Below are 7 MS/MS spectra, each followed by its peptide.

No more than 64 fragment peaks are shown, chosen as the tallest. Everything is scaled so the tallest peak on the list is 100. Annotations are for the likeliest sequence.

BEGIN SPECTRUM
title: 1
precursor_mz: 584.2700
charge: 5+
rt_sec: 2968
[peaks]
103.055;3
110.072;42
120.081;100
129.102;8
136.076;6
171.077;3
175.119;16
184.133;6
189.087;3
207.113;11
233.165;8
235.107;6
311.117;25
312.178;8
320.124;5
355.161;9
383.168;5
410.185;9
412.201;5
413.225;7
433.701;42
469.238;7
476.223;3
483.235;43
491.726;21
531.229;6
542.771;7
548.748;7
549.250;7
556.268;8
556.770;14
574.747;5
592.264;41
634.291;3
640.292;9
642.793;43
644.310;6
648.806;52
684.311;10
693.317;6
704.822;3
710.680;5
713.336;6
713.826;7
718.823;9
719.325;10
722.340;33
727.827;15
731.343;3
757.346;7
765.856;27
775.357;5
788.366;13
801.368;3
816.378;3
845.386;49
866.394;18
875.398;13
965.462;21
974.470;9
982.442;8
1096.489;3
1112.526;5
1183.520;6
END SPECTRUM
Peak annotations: y(1) +R (175.119), y(2) +H (312.178), y(3) +T (413.225), y(6) +SGS (644.310), y(7) +S (731.343), y(8) +G (788.366), y(9) +G (845.386), y(10) +H (982.442), y(10)²⁺ (491.726), y(11) +N (1096.489), y(11)²⁺ (548.748), y(12) +S (1183.520), y(12)²⁺ (592.264), y(13)²⁺ +L (648.806), y(14)²⁺ +F (722.340), y(15)²⁺ +S (765.856), y(16)²⁺ +T (816.378), y(4)-NH3 (483.235), y(7)-H2O (713.336), y(13)-NH3²⁺ (640.292), y(14)-NH3²⁺ (713.826), y(15)-NH3²⁺ (757.346), b(10)-NH3²⁺ (549.250), internal TS-H2O (171.077), internal TS (189.087), internal SF-CO (207.113), internal SF (235.107), internal FGD (320.124), internal GSTH (383.168), Imm-H (110.072), Imm-F (120.081)
Proposed peptides:
  [Acetyl]-M[Oxidation]HVGRGGDVFGDTSFLSNHGGSSGSTHR - 0.99
Taxon: Homo sapiens

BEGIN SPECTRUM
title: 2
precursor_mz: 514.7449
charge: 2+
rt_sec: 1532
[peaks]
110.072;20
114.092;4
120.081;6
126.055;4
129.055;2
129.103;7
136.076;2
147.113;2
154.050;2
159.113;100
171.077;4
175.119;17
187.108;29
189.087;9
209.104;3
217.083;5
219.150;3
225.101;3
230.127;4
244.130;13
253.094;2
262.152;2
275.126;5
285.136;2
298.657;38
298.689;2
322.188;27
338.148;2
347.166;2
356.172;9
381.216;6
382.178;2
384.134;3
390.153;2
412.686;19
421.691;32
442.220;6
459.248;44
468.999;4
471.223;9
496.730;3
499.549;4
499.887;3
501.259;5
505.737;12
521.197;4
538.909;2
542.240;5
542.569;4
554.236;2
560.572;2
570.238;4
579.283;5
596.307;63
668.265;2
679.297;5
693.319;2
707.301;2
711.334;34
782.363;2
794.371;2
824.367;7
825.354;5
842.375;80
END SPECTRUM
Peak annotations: y(1) +R (175.119), y(2) +F (322.188), y(3) +H (459.248), y(4) +H (596.307), y(4)²⁺ (298.657), y(5) +D (711.334), y(5)²⁺ (356.172), y(6) +M (842.375), y(6)²⁺ (421.691), y(7)²⁺ +V (471.223), b(2) +SV (187.108), b(5) +MDH (570.238), b(6) +H (707.301), y(3)-NH3 (442.220), y(4)-NH3 (579.283), y(5)-H2O (693.319), y(5)-H2O²⁺ (347.166), y(6)-H2O (824.367), y(6)-NH3 (825.354), y(6)-H2O²⁺ (412.686), a(2) (159.113), a(5) (542.240), a(6) (679.297), parent-H2O²⁺ (505.737), internal DH-CO (225.101), internal DH (253.094), internal HH (275.126), internal HF (285.136), internal MDH (384.134), internal DHH (390.153), internal MDHH (521.197), Imm-H (110.072), Imm-F (120.081)
Proposed peptides:
  SVMDHHFR - 0.99
Taxon: Homo sapiens

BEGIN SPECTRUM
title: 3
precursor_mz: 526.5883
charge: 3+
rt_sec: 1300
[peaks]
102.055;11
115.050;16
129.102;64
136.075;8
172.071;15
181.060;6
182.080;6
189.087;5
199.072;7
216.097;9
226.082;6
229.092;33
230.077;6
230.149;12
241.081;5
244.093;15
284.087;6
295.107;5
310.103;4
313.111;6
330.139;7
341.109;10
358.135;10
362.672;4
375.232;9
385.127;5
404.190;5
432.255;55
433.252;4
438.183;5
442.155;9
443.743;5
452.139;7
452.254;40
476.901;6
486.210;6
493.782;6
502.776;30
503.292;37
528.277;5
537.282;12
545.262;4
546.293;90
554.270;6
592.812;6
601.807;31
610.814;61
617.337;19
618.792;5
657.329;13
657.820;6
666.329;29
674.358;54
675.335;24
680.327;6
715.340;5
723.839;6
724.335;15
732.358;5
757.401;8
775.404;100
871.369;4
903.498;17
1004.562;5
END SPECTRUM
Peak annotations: y(3) +SRL (375.232), y(4) +G (432.255), y(5) +A (503.292), y(6) +N (617.337), y(7) +G (674.358), y(8) +T (775.404), y(9) +K (903.498), y(9)²⁺ (452.254), y(10)²⁺ +T (502.776), y(11)²⁺ +S (546.293), y(12)²⁺ +E (610.814), y(13)²⁺ +E (675.335), y(14)²⁺ +N (732.358), b(2) +GG (115.050), b(3) +N (229.092), b(4) +E (358.135), y(7)-NH3 (657.329), y(8)-H2O (757.401), y(9)-NH3²⁺ (443.743), y(11)-H2O²⁺ (537.282), y(12)-H2O²⁺ (601.807), y(13)-H2O²⁺ (666.329), b(4)-NH3 (341.109), a(4) (330.139), internal GN (172.071), internal ST (189.087), internal AGS (216.097), internal NE-H2O (226.082), internal TK (230.149), internal NE (244.093), Imm-E (102.055)
Proposed peptides:
  GGNEESTKTGNAGSRL - 0.99
Taxon: Homo sapiens

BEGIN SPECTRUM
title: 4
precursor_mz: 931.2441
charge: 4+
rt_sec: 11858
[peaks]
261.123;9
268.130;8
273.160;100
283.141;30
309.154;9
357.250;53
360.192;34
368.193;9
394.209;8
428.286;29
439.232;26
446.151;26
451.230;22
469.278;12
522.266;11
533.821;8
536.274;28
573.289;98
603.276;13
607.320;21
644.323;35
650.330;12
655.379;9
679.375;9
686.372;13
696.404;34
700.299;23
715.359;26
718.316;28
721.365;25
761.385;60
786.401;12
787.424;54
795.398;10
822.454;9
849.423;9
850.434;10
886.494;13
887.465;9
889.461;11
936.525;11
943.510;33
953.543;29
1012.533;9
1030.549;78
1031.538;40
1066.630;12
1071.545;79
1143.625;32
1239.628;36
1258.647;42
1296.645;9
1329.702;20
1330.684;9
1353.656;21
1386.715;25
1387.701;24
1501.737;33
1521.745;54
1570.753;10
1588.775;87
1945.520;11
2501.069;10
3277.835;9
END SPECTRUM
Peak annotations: y(3) +PLK (357.250), y(4) +A (428.286), y(6) +EE (686.372), y(7) +T (787.424), y(7)²⁺ (394.209), y(8) +V (886.494), y(9) +G (943.510), y(10) +S (1030.549), y(11) +L (1143.625), y(12) +D (1258.647), y(13) +A (1329.702), y(14) +G (1386.715), b(5) (536.274), y(10)-H2O (1012.533), y(16)-NH3 (1570.753), b(18)-NH3²⁺ (936.525)
Proposed peptides:
  ITGTYDLKSVLGQLGITKVFSNGADLSGVTEEAPLK - 0.90
Taxon: Homo sapiens

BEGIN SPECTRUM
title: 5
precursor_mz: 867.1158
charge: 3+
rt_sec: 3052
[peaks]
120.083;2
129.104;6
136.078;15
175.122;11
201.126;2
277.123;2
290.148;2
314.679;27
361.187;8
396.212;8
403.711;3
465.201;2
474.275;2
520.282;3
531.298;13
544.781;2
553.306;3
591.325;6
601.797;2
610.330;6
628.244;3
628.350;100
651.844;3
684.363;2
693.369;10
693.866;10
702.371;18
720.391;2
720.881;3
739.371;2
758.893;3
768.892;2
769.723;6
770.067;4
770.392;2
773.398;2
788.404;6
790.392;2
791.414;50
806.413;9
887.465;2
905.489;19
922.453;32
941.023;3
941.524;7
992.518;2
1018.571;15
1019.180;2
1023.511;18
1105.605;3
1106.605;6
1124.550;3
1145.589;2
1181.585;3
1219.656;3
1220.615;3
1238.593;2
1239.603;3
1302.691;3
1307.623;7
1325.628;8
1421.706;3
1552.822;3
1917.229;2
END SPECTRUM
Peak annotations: y(1) +R (175.122), y(2) +D (290.148), y(3) +A (361.187), y(4) +I (474.275), y(5) +G (531.298), y(6) +P (628.350), y(6)²⁺ (314.679), y(7) +Y (791.414), y(7)²⁺ (396.212), y(8) +M (922.453), y(9) +T (1023.511), y(7)-H2O (773.398), internal TV (201.126), internal KDLY (520.282), Imm-Y (136.078)
Proposed peptides:
  IRKDLYAN[Deamidated]TVLSGGSTMYPGIADR - 0.85
  something unlisted - 0.15
Taxon: Homo sapiens

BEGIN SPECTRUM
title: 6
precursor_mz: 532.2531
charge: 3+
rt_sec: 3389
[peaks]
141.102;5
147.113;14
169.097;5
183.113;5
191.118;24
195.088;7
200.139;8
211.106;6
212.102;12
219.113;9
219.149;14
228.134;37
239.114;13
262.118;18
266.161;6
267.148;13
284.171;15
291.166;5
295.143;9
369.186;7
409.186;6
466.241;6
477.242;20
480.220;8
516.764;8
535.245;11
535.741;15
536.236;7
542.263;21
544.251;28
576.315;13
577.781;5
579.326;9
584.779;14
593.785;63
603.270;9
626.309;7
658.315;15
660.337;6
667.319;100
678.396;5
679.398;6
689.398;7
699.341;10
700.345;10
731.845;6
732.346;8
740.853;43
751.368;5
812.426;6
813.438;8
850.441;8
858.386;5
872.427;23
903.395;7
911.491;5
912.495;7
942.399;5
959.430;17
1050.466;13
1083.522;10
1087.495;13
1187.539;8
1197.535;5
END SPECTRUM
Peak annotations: y(1) +K (147.113), y(2) +H (284.171), y(6) (858.386), y(7) +T (959.430), y(7)²⁺ (480.220), y(8) +Q (1087.495), y(8)²⁺ (544.251), y(9)²⁺ +V (593.785), y(10)²⁺ +F (667.319), y(11)²⁺ +F (740.853), b(2) +[Carbamyl]-AF (262.118), b(3) +F (409.186), y(2)-H2O (266.161), y(2)-NH3 (267.148), y(8)-H2O²⁺ (535.245), y(8)-NH3²⁺ (535.741), y(9)-H2O²⁺ (584.779), y(10)-H2O²⁺ (658.315), y(11)-H2O²⁺ (731.845), y(11)-NH3²⁺ (732.346), internal VQ-CO (200.139), internal VQ (228.134), internal FF (295.143)
Proposed peptides:
  [Carbamyl]-AFFVQTC[Carbamidomethyl]REEHK - 0.99

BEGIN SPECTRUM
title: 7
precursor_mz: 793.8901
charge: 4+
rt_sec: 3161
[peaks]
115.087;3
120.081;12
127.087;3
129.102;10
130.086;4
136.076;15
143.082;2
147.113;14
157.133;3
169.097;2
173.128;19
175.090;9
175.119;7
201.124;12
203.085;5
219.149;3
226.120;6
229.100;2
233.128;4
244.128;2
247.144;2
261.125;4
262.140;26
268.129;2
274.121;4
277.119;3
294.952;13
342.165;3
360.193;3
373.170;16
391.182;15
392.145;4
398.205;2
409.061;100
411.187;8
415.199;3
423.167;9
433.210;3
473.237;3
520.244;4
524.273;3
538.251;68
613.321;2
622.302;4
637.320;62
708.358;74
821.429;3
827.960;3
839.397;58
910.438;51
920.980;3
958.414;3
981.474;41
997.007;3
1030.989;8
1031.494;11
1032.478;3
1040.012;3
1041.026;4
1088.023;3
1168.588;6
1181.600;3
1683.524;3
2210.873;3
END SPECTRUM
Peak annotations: y(1) +K (147.113), y(2) +D (262.140), y(3) +E (391.182), y(4) +F (538.251), y(5) +V (637.320), y(6) +A (708.358), y(7) +M (839.397), y(8) +A (910.438), y(9) +A (981.474), y(11) +SL (1181.600), b(2) +SI (201.124), y(1)-H2O (129.102), y(1)-NH3 (130.086), y(2)-H2O (244.128), y(3)-H2O (373.170), y(4)-H2O (520.244), b(15)-H2O²⁺ (821.429), b(20)-H2O²⁺ (1030.989), b(20)-NH3²⁺ (1031.494), b(21)-NH3²⁺ (1088.023), a(2) (173.128), internal AA-CO (115.087), internal AA (143.082), internal AM-CO (175.090), internal AM (203.085), internal VF-CO (219.149), internal YP-CO (233.128), internal VF (247.144), internal YP (261.125), internal AAM (274.121), internal FE (277.119), internal PYV (360.193), internal FED (392.145), Imm-F (120.081), Imm-Y (136.076)
Proposed peptides:
  SIYPHGSTDKLPYVTMGSGSLAAMAVFEDK - 0.90
Taxon: Homo sapiens

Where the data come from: Sample from Homo sapiens. Tandem mass spectra were obtained by HCD.